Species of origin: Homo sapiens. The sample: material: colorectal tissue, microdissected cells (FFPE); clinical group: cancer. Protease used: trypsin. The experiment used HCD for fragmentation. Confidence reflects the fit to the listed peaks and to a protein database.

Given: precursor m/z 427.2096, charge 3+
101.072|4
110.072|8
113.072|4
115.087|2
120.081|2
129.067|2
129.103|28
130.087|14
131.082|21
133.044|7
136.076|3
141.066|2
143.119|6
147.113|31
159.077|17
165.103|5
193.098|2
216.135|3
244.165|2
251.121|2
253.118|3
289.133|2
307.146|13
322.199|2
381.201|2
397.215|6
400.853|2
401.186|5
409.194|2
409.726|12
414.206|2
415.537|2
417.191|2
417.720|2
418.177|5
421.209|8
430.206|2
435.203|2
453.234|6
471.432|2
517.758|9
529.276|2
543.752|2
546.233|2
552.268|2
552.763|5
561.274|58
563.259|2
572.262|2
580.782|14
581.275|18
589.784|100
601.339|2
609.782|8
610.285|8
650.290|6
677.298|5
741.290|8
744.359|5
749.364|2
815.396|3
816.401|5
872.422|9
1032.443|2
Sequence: TGSERVSQQC[+57.0215]K, 0.99
Monoisotopic mass: 1278.5986 Da | Mass error: +6.5 ppm | Protein: Epsin-1 (EPN1, Q9Y6I3) | Neutral mass: 1278.607 Da
Explained peaks: 147.113 (y1 +K) | 307.146 (y2 +C[+57.0215]) | 435.203 (y3 +Q) | 563.259 (y4 +Q) | 650.290 (y5 +S) | 749.364 (y6 +V) | 453.234 (y7(2+) +R) | 517.758 (y8(2+) +E) | 561.274 (y9(2+) +S) | 589.784 (y10(2+) +G) | 159.077 (b2 +TG) | 129.103 (y1-H2O) | 130.087 (y1-NH3) | 289.133 (y2-H2O) | 417.191 (y3-H2O) | 418.177 (y3-NH3) | 546.233 (y4-NH3) | 552.268 (y9-H2O(2+)) | 552.763 (y9-NH3(2+)) | 580.782 (y10-H2O(2+)) | 581.275 (y10-NH3(2+)) | 141.066 (b2-H2O) | 414.206 (b8-H2O(2+)) | 131.082 (a2) | 421.209 (parent-H2O(3+)) | 430.206 (int(GSER)) | 101.072 (imm(Q)) | 133.044 (imm(C(cam)))